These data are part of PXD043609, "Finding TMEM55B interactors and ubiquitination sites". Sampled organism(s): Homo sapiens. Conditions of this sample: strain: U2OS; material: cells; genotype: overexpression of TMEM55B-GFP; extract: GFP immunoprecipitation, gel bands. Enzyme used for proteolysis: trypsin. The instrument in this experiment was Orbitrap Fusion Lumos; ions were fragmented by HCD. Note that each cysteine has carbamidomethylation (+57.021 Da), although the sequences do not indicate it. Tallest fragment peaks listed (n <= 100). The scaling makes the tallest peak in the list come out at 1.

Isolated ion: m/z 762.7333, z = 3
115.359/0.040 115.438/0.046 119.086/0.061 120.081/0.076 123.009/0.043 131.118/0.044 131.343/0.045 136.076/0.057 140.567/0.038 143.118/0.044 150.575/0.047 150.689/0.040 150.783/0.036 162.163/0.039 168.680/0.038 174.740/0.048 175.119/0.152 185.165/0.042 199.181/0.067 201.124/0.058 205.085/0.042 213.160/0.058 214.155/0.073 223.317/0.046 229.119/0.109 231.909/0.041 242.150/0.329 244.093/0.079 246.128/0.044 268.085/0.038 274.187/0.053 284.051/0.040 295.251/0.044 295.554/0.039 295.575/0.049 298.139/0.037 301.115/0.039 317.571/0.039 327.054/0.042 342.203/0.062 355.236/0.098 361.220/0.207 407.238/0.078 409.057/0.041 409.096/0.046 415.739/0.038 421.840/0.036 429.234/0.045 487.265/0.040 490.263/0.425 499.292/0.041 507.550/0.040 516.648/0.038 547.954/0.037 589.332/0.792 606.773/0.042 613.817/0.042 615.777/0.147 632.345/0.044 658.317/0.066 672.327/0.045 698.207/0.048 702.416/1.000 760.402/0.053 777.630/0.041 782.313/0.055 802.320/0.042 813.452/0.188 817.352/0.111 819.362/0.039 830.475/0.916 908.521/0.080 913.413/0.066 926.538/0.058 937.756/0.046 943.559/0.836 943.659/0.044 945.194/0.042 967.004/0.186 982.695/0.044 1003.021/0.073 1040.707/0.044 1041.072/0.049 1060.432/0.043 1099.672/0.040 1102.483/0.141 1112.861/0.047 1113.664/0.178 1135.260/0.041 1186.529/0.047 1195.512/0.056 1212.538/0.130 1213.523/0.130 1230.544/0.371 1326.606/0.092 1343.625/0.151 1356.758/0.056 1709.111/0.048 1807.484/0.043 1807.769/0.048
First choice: ISVTFDPFCYLLTPLPM(ox)KK (prob. 0.45) or ISVTFDPFCYLTLPLPM(ox)KK (prob. 0.25)
Labelled peaks for the first candidate: {"y(7)": 830.475, "y(8)": 943.559, "b(10)": 1230.544, "y(7)-NH3": 813.452, "b(11)": 1343.625, "b(10)-H2O": 1212.538, "imm(F)": 120.081, "b(2)": 201.124, "y(8)-NH3": 926.538, "imm(Y)": 136.076, "y(7)(2+)": 415.739}